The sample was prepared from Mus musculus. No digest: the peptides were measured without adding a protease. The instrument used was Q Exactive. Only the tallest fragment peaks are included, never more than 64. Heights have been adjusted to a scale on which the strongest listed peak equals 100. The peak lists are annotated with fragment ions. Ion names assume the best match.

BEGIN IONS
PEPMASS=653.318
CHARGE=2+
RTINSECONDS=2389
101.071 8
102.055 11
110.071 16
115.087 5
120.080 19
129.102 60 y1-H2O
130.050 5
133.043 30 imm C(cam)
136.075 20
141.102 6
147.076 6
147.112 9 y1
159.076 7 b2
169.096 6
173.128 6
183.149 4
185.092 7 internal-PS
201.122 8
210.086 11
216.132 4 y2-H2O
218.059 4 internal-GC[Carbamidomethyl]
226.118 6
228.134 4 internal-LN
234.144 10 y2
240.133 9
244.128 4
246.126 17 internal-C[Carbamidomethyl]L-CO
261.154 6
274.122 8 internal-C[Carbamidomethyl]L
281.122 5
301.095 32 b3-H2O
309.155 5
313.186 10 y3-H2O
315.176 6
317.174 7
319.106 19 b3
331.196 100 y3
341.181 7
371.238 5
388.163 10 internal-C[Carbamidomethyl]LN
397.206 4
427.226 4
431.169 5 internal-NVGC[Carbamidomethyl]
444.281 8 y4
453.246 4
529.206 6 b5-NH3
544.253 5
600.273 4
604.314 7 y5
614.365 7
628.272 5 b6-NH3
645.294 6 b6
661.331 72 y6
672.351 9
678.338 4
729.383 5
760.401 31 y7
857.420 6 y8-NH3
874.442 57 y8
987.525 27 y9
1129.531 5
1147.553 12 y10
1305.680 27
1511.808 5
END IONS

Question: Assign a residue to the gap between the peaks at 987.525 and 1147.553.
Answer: The step is 160.028; cysteine (C) with carbamidomethylation has residue mass 160.031 and matches it.

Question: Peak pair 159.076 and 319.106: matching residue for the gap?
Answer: A gap of 160.030 fits cysteine (C) with carbamidomethylation, residue mass 160.031.

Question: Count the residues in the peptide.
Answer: It has 12 residues.

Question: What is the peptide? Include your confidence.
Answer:
1) GTC[Carbamidomethyl]LNVGC[Carbamidomethyl]IPSK (confidence 99%)

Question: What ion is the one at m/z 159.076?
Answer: Assignment for m/z 159.076: b2, i.e. the first 2 residues (GT), charge 1+.

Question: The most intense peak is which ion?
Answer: Assignment for m/z 331.196: y3, i.e. the last 3 residues (PSK), charge 1+.

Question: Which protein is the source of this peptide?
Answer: Dihydrolipoyl dehydrogenase, mitochondrial (Dld, O08749), residues 78 to 89.

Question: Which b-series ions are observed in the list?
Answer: b2, b3 and b6.